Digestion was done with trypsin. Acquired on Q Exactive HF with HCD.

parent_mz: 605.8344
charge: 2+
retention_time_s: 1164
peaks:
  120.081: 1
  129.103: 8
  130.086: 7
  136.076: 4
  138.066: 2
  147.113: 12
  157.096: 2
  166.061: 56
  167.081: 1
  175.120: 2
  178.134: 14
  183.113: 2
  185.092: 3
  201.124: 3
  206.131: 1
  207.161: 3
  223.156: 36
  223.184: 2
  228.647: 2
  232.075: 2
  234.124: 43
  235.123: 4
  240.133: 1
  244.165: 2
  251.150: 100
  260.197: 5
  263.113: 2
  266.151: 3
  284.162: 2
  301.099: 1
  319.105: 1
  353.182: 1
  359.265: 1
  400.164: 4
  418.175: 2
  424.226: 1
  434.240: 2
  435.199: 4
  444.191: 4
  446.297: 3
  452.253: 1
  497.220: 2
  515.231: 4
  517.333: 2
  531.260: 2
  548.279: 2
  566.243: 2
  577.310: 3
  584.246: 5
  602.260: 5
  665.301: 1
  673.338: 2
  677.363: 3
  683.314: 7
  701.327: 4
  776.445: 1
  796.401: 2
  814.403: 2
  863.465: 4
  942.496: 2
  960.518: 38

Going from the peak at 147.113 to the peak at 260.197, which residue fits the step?
Difference 113.084, in line with leucine or isoleucine (L/I) (residue mass 113.084).

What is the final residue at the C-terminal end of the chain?
Lysine, i.e. K.

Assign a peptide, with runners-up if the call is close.
LHPSVC(cam)ASVIK
How sure: 99%

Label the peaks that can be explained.
251.15  b2
960.52  y9
223.16  a2
147.11  y1
129.10  y1-H2O
130.09  y1-NH3
602.26  internal-PSVC(cam)AS
260.20  y2
863.47  y8
515.23  internal-PSVC(cam)A
444.19  internal-PSVC(cam)
185.09  internal-PS
446.30  y4
677.36  y6
266.15  internal-PSV-H2O
284.16  internal-PSV
418.18  internal-SVC(cam)A
517.33  y5
232.08  internal-C(cam)A
157.10  internal-PS-CO
167.08  internal-PS-H2O
319.11  internal-C(cam)AS
301.10  internal-C(cam)AS-H2O
359.27  y3

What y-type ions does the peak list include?
y1, y2, y3, y4, y5, y6, y8 and y9.

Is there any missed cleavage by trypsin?
None.

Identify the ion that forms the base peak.
The m/z 251.150 peak is b2, meaning the first 2 residues (LH), charge 1+.